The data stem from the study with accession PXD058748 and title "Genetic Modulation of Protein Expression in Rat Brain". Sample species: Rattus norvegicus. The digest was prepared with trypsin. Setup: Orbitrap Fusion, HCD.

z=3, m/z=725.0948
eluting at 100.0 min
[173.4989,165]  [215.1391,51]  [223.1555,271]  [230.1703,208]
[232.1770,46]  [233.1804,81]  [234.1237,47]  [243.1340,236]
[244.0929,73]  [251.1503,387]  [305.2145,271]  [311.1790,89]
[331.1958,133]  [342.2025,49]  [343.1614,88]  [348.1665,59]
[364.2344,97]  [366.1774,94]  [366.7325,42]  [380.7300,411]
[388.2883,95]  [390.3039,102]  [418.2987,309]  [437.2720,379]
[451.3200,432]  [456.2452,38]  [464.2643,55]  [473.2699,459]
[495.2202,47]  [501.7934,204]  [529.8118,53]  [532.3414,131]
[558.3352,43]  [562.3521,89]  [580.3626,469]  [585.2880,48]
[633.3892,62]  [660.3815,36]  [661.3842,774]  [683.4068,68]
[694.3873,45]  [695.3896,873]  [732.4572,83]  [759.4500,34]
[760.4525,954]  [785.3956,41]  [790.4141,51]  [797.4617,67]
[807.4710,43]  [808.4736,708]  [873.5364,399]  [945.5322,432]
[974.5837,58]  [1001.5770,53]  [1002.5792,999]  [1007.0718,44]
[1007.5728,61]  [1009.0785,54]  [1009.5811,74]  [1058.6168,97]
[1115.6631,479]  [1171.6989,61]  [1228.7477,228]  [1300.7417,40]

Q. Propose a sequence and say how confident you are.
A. (+304.21)-INEVLELLHLDEK(+304.21) (very strong)

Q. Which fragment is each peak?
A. [(451.3200, "y1"), (580.3626, "y2"), (695.3896, "y3"), (808.4736, "y4"), (945.5322, "y5"), (473.2699, "y5(2+)"), (1058.6168, "y6"), (529.8118, "y6(2+)"), (1171.6989, "y7"), (1300.7417, "y8"), (418.2987, "b1"), (532.3414, "b2"), (661.3842, "b3"), (760.4525, "b4"), (873.5364, "b5"), (1002.5792, "b6"), (1115.6631, "b7"), (1228.7477, "b8"), (683.4068, "b9(2+)"), (797.4617, "b11(2+)"), (562.3521, "y2-H2O"), (464.2643, "y5-H2O(2+)"), (390.3039, "a1"), (633.3892, "a3"), (732.4572, "a4"), (974.5837, "a6"), (215.1391, "int LE-CO"), (223.1555, "int LH-CO"), (243.1340, "int LE"), (244.0929, "int NE"), (251.1503, "int LH"), (342.2025, "int EVL"), (343.1614, "int NEV"), (364.2344, "int LLH"), (366.1774, "int HLD"), (456.2452, "int NEVL"), (495.2202, "int HLDE"), (305.2145, "tag ion")]

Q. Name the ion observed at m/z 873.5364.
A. The peak at m/z 873.5364 is the ion b5, which here means the first 5 residues (INEVL), charge 1+.

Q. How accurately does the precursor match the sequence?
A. The error is -1.2 ppm, given a calculated m/z of 725.0956.

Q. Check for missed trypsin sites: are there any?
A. Missed sites: 0.

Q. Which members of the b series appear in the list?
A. b1, b2, b3, b4, b5, b6, b7, b8, b9 and b11.